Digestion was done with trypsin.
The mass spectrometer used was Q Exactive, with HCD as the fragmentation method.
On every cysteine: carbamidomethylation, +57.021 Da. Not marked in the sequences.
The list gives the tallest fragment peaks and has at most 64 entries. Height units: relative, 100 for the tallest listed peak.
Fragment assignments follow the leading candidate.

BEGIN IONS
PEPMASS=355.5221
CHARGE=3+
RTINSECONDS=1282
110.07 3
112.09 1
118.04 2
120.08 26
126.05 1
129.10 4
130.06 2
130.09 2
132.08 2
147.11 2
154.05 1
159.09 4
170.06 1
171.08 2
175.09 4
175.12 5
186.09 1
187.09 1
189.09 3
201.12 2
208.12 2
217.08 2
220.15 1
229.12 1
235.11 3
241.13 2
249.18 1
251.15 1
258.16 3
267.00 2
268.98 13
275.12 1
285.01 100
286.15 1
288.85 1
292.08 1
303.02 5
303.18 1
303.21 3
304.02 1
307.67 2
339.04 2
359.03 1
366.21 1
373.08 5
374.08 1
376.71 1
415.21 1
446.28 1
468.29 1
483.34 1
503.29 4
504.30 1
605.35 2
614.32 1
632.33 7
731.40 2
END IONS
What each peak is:
175.12	y1+
303.21	y2+
503.29	y4+
632.33	y5+
731.40	y6+
366.21	y6++
614.32	y5-H2O+
307.67	y5-H2O++
415.21	b3-H2O+
112.09	Imm-R-NH3
120.08	Imm-F
159.09	Imm-W
Top candidate: FWVEAEKR (98%)
Mods: none | Monoisotopic mass: 1063.5451 Da | Precursor mass error: -0.6 ppm | Explained intensity: 23% | Backbone bonds with an ion: 5 of 7